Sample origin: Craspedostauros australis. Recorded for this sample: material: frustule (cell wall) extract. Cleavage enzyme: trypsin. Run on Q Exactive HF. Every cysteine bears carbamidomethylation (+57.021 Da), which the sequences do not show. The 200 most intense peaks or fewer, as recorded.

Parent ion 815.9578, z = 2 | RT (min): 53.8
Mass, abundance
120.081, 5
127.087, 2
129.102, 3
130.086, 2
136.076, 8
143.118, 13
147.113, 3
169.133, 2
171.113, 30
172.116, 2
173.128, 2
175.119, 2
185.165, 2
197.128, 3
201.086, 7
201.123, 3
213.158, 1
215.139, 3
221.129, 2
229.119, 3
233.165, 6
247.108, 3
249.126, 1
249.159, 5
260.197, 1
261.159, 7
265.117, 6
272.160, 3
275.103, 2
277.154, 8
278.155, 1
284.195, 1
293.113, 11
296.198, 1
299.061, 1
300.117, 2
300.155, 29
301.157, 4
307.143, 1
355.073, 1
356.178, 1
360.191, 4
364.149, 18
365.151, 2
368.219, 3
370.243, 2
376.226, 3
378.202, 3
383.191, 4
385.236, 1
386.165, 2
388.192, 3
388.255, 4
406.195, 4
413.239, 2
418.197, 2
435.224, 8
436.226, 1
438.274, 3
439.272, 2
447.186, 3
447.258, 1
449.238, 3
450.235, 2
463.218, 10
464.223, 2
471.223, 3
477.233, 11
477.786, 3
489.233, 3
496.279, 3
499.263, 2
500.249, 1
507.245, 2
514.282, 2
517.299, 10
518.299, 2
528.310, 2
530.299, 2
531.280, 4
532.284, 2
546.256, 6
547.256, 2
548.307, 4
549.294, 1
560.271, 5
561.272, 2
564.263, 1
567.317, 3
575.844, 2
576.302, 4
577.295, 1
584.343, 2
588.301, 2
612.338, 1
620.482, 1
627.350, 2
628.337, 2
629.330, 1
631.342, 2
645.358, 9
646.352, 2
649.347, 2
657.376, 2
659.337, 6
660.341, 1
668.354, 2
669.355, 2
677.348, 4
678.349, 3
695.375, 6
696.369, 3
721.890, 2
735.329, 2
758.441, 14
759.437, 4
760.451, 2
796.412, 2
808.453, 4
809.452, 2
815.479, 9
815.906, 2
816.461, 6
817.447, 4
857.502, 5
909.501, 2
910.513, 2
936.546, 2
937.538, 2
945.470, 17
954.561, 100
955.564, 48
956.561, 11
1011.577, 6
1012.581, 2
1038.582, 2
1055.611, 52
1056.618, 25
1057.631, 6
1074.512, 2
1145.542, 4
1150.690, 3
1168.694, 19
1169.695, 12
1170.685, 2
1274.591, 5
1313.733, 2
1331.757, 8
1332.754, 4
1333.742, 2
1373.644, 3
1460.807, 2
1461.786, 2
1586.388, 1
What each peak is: 147.113 is y1 +K, 260.197 is y2 +L, 388.255 is y3 +Q, 517.299 is y4 +E, 645.358 is y5 +Q, 758.441 is y6 +L, 857.502 is y7 +V, 954.561 is y8 +P, 477.786 is y8++, 1055.611 is y9 +T, 528.310 is y9++, 1168.694 is y10 +L, 1331.757 is y11 +Y, 1460.807 is y12 +E, 171.113 is b2 +VA, 300.155 is b3 +E, 463.218 is b4 +Y, 576.302 is b5 +L, 677.348 is b6 +T, 129.102 is y1-H2O, 130.086 is y1-NH3, 370.243 is y3-H2O, 627.350 is y5-H2O, 628.337 is y5-NH3, 936.546 is y8-H2O, 937.538 is y8-NH3, 1038.582 is y9-NH3, 1150.690 is y10-H2O, 575.844 is y10-H2O++, 657.376 is y11-H2O++, 659.337 is b6-H2O, 143.118 is a2, 272.160 is a3, 435.224 is a4, 548.307 is a5, 169.133 is int(PV-CO), 185.165 is int(VL-CO), 197.128 is int(PV), 201.086 is int(AE), 213.158 is int(VL), 215.139 is int(LT), 249.159 is int(YL-CO), 265.117 is int(EY-CO), 275.103 is int(EY-H2O), 277.154 is int(YL), 293.113 is int(EY), 360.191 is int(YLT-H2O), 364.149 is int(AEY), 378.202 is int(YLT), 386.165 is int(QEQ), 406.195 is int(EYL), 438.274 is int(PVLQ), 477.233 is int(AEYL), 507.245 is int(EYLT), 567.317 is int(PVLQE), 695.375 is int(PVLQEQ), 136.076 is Imm-Y, 172.116 is b2 isotope, 278.155 is int(YL) isotope, 301.157 is b3 isotope, 365.151 is int(AEY) isotope, 436.226 is a4 isotope, 464.223 is b4 isotope, 518.299 is y4 isotope, 660.341 is b6-H2O isotope, 678.349 is b6 isotope, 759.437 is y6 isotope, 955.564 is y8 isotope, 956.561 is y8 2nd isotope, 1056.618 is y9 isotope, 1169.695 is y10 isotope, 1332.754 is y11 isotope
Peptide matches:
- VAEYLTPVLQEQLK (0.99)
Formula: C75H123N17O23; Calculated mass: 1629.8978 Da; Precursor mass error: +2.0 ppm; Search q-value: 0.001; Protein match: Gfo/Idh/MocA-like oxidoreductase N-terminal domain-containing protein (CAUS1442_LOCUS9651, A0A7R9WXV7); Taxon: Craspedostauros australis; Observed mass: 1629.901 Da